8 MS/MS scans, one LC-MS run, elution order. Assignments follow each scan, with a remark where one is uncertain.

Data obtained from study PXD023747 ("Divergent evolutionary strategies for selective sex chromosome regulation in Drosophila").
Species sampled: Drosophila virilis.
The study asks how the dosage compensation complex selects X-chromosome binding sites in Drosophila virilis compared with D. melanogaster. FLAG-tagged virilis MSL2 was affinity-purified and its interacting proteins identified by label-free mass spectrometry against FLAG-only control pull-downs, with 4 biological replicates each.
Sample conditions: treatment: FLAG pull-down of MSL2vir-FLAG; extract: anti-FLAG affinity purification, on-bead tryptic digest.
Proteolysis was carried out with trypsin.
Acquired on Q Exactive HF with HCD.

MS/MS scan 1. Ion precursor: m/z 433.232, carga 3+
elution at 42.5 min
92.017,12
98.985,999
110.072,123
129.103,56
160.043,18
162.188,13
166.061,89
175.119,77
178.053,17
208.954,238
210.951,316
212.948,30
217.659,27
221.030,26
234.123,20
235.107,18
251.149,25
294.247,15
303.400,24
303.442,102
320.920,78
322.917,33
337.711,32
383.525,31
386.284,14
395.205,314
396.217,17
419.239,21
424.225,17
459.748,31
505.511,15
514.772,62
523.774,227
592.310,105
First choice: IHQEDRVMLR as its M+1 isotope, 99%
Calculated mass: 1295.6768 Da | Matched intensity: 31% | Backbone bonds with an ion: 6 of 9
Interpreted peaks: 395.205 is y9+++; 523.774 is y8++; 110.072 is H immonium; 592.310 is y9++; 175.119 is y1; 514.772 is y8-H2O++; 337.711 is y5++; 459.748 is y7++; 251.149 is b2; 419.239 is y3

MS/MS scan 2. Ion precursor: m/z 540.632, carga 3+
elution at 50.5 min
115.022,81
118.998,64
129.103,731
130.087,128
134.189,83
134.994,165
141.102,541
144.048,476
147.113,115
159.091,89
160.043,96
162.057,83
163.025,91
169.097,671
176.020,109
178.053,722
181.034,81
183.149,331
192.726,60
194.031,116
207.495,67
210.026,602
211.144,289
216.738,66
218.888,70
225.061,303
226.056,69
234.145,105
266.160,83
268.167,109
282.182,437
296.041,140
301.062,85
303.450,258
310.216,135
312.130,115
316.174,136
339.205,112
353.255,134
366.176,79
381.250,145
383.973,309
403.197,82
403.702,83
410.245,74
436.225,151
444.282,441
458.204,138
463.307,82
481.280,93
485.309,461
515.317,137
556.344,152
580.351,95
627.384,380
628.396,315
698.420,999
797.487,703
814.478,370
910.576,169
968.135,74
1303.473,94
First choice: SSHLDHKWLAPLSK as its M+1 isotope, 90%
Calculated mass: 1617.8627 Da | Matched intensity: 20% | Backbone bonds with an ion: 7 of 13
Interpreted peaks: 129.103 is y1-H2O; 444.282 is y4; 814.478 is y7; 628.396 is y6; 515.317 is y5; 130.087 is y1-NH3; 312.130 is b3; 147.113 is y1; 234.145 is y2; 159.091 is W immonium; 403.702 is b7++ isotope; 403.197 is b7++

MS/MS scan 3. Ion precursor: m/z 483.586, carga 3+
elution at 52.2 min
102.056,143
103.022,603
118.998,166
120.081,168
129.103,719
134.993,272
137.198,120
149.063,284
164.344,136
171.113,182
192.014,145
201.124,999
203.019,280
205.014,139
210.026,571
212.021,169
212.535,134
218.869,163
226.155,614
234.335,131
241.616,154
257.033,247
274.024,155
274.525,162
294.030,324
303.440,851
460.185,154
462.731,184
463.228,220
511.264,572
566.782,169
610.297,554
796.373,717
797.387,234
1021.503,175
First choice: VEPTPKWFSNSR as its M+1 isotope, 90%
Calculated mass: 1446.7256 Da | Matched intensity: 34% | Backbone bonds with an ion: 5 of 11
Interpreted peaks: 201.124 is a2; 796.373 is y6; 511.264 is y8++; 610.297 is y5; 463.228 is y4; 462.731 is y7++; 1021.503 is y8; 120.081 is F immonium; 102.056 is E immonium

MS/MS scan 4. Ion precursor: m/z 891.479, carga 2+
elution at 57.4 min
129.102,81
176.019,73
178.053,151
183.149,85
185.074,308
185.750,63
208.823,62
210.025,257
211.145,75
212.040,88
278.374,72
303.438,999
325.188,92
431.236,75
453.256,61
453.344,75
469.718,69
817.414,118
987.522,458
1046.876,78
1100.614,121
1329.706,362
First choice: PLNQGTALGIATVDAQGR, 90%
Calculated mass: 1780.9432 Da | Matched intensity: 36% | Backbone bonds with an ion: 7 of 17
Interpreted peaks: 987.522 is y10; 1329.706 is y14; 1100.614 is y11; 817.414 is y8; 325.188 is b3; 183.149 is a2; 211.145 is b2; 431.236 is y4

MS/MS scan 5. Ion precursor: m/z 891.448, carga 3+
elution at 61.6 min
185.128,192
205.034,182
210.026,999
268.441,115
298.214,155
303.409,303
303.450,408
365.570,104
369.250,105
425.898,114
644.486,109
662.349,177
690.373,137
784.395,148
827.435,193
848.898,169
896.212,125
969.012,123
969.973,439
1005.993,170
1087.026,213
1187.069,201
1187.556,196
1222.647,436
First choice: ALLEAYAELEEDTPGQIHGMAQRK as its M+2 isotope, 90%
Calculated mass: 2669.3119 Da | Matched intensity: 45% | Backbone bonds with an ion: 10 of 23
Interpreted peaks: 969.973 is y17++; 1222.647 is y11; 1087.026 is y19++; 1187.069 is y21++; 827.435 is y7; 185.128 is b2; 662.349 is y12++; 848.898 is y15++; 298.214 is b3; 784.395 is y14++; 690.373 is y6

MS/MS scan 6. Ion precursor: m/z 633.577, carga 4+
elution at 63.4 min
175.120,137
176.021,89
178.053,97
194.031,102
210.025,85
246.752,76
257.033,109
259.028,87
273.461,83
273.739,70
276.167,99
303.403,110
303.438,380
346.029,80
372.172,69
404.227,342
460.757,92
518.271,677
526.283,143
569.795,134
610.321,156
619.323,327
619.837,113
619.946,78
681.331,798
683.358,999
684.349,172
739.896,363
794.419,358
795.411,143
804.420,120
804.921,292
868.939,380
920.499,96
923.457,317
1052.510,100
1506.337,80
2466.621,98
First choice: RGKDVVHQMSVQLEELYNGATR as its M+1 isotope, 99%
Calculated mass: 2529.2758 Da | Matched intensity: 75% | Backbone bonds with an ion: 13 of 21
Interpreted peaks: 683.358 is b12++; 681.331 is y6; 518.271 is y5; 868.939 is b15++; 739.896 is b13++; 794.419 is y7; 404.227 is y4; 619.323 is b11++; 923.457 is y8; 804.921 is b14++ isotope; 610.321 is b11-H2O++; 526.283 is b9++; 795.411 is b14-H2O++; 175.120 is y1; 569.795 is b10++; 804.420 is b14++; 1052.510 is y9; 276.167 is y2; 920.499 is b8; 460.757 is b8++

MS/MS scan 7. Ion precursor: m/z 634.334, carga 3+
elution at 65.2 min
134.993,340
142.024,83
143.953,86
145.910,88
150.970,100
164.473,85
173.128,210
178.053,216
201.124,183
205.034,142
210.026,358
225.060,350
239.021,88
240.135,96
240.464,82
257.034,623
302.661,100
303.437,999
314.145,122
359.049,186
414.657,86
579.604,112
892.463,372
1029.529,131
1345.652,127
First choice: ISLNQALMHPFIQEKM as its M+1 isotope, 60%; else none of these, 40%
Interpreted peaks: 892.463 is y7; 173.128 is a2; 201.124 is b2; 1029.529 is y8

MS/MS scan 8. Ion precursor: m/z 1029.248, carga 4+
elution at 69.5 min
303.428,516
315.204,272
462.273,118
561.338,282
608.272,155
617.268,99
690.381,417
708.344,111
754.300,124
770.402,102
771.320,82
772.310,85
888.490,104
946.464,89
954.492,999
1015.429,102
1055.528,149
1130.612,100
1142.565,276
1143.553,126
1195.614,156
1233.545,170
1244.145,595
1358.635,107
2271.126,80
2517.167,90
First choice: SNDGNTSIPEFAYVMPPPAVVEPTLESQSTPSPTEQPAK as its M+1 isotope, 60%; else none of these, 40%
Interpreted peaks: 954.492 is y9; 1244.145 is y24++; 561.338 is internal PPPAVV; 1142.565 is y11; 315.204 is y3; 1233.545 is b12; 1195.614 is y23++; 608.272 is internal PEFAY; 1055.528 is y10; 462.273 is internal PPPAV; 770.402 is y7; 1015.429 is b10; 772.310 is b8-NH3; 771.320 is b8-H2O